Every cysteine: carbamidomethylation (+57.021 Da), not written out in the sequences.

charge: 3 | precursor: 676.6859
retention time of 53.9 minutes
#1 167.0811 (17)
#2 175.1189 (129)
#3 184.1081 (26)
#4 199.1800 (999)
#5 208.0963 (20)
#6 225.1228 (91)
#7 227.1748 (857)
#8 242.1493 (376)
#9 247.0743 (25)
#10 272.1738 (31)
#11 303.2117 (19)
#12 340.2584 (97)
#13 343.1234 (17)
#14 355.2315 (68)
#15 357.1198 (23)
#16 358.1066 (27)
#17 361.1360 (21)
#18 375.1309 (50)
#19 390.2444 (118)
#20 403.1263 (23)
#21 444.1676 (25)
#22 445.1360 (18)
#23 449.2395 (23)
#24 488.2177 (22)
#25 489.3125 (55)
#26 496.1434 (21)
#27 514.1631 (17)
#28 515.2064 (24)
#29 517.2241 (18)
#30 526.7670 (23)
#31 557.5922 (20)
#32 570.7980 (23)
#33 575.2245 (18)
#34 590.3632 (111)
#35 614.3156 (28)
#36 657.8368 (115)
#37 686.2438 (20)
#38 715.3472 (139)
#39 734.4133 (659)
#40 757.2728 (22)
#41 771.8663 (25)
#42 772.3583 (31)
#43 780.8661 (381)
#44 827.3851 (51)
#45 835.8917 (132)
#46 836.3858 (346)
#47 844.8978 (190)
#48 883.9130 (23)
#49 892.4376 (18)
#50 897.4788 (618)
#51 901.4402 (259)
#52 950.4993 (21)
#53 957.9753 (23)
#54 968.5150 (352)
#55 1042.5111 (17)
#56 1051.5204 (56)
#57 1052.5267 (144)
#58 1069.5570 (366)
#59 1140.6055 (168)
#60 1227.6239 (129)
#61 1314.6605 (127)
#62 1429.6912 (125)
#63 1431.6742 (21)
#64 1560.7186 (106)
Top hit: LLLQMDSSATAYGSTVSKR
Probability correct: 0.99
Monoisotopic mass: 2027.0357 Da
Bonds covered: 17 of 18
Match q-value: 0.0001
Species: Homo sapiens
Precursor neutral mass: 2027.036 Da
Order not shown by the fragments: G13-S14
Labelled peaks:
175.1189,y1
199.1800,a2
227.1748,b2
242.1493,int LQ
247.0743,int MD
303.2117,y2
340.2584,b3
355.2315,int LLQ
361.1360,int DSSA
375.1309,int QMD
390.2444,y3
449.2395,y8²⁺
488.2177,int LQMD
489.3125,y4
526.7670,y10-NH3²⁺
570.7980,y11²⁺
590.3632,y5
614.3156,y12²⁺
657.8368,y13²⁺
715.3472,y14²⁺
734.4133,y7
771.8663,y15-H2O²⁺
772.3583,y15-NH3²⁺
780.8661,y15²⁺
835.8917,y16-H2O²⁺
836.3858,y16-NH3²⁺
844.8978,y16²⁺
892.4376,y17-H2O²⁺
897.4788,y8
901.4402,y17²⁺
950.4993,y9-H2O
957.9753,y18²⁺
968.5150,y9
1042.5111,b10-H2O
1052.5267,y10-NH3
1069.5570,y10
1140.6055,y11
1227.6239,y12
1314.6605,y13
1429.6912,y14
1560.7186,y15

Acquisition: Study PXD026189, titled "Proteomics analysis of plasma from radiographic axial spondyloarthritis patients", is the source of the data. The specimen is from Homo sapiens. Experimental condition: material: depleted plasma; time: baseline; treatment: none (pre-treatment); clinical group: axial spondyloarthritis, responder. Proteins were subjected to digestion with trypsin. The peptides were measured on Q Exactive HF.